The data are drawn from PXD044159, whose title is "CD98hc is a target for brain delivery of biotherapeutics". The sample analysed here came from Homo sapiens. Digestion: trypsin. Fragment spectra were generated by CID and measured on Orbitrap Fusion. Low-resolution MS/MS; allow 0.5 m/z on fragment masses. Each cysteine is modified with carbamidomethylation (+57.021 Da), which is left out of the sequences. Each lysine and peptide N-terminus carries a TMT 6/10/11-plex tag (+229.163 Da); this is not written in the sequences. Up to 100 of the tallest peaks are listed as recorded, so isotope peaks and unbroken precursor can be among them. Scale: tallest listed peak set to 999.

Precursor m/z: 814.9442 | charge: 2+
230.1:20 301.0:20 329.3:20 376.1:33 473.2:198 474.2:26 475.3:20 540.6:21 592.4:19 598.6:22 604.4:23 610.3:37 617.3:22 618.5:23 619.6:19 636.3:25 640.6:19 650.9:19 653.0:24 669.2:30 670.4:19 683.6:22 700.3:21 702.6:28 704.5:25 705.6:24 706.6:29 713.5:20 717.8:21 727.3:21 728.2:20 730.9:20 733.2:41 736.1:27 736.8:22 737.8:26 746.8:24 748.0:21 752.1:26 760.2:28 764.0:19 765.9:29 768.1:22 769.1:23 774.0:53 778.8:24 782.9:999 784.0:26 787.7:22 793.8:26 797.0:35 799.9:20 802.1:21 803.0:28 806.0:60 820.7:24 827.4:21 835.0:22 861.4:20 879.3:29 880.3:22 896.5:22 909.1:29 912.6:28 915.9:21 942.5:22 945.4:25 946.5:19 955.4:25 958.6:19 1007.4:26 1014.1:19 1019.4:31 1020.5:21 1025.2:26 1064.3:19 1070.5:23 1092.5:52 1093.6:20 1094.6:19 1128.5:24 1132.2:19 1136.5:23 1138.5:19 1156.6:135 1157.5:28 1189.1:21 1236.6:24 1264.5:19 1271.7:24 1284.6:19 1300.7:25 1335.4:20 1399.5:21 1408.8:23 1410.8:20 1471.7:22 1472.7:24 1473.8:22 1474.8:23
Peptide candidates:
#1 VM(+15.99)QEQGTHPK, probability 0.99
Modifications: oxidation on M2 | Monoisotopic mass: 1627.8758 Da | Cleavages seen: 7 of 9 | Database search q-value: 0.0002 | Protein match: Myosin-9 (MYH9, P35579) | Protein's organism: Homo sapiens | Measured neutral mass: 1627.874 Da | Stretches of unproven order: M2-Q3, G6-T7
Assigned peaks: 376.1: y1; 473.2: y2; 474.2: y2 iso1; 604.4: b3; 610.3: y3; 733.2: b4; 861.4: b5; 896.5: y6; 1007.4: y7-H2O; 1019.4: b7; 1020.5: b7 iso1; 1136.5: y8-NH3; 1156.6: b8; 1157.5: b8 iso1; 1236.6: b9-NH3; 1300.7: y9